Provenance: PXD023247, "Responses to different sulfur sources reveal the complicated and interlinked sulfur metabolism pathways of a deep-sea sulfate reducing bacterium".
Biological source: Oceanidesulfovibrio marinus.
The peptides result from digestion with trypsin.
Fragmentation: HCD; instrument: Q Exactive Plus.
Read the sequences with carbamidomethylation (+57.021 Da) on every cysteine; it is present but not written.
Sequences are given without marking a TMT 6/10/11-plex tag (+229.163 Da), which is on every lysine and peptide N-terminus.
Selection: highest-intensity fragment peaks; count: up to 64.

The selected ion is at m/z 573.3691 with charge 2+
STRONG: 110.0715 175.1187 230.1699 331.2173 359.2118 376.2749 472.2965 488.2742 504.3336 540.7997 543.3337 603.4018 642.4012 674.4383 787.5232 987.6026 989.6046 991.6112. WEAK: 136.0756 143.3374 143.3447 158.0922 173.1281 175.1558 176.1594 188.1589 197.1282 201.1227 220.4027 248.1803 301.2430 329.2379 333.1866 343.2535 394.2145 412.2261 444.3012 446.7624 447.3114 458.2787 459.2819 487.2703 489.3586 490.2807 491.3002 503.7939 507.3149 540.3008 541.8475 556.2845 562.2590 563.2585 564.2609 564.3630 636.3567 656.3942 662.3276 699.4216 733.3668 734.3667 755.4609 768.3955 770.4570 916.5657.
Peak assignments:
mz,ion
376.27,y1 +K
447.31,y2 +A
504.33,y3 +G
603.40,y4 +V
674.44,y5 +A
787.52,y6 +L
359.21,b1 +E
472.30,b2 +L
543.33,b3 +A
642.40,b4 +V
699.42,b5 +G
770.46,b6 +A
331.22,a1
444.30,a2
564.36,prec-18^2+
230.17,tag ion
Best hit: ELAVGAK, 0.99
Mass error: +1.3 ppm; Bond coverage: 6 of 6